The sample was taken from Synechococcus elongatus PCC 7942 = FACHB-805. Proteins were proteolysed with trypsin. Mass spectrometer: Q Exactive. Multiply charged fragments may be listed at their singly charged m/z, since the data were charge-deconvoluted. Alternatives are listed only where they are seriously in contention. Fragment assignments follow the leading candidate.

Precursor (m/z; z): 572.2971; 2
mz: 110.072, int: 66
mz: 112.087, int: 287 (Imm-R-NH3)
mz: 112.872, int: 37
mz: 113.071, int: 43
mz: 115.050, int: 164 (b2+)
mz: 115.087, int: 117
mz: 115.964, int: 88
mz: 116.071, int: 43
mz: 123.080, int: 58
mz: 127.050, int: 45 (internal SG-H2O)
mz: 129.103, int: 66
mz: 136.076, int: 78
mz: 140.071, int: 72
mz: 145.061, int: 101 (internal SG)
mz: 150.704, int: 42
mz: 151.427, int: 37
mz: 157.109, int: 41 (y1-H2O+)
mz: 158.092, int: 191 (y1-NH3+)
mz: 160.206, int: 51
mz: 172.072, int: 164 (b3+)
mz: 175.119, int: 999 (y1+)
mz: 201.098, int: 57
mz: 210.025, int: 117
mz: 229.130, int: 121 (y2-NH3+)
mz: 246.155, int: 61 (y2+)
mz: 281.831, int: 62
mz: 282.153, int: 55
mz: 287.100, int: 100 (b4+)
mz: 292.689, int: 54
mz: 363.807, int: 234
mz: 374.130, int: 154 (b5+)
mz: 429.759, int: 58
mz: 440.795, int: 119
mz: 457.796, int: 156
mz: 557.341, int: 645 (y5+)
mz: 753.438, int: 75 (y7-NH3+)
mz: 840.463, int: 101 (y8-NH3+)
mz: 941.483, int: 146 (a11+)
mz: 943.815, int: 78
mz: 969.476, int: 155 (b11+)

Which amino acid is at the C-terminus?
R, arginine.

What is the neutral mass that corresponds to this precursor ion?
1142.580 Da, the result of (m/z minus 1.00728) times 2.

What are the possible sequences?
1. GGGDSGRPTLAR, confident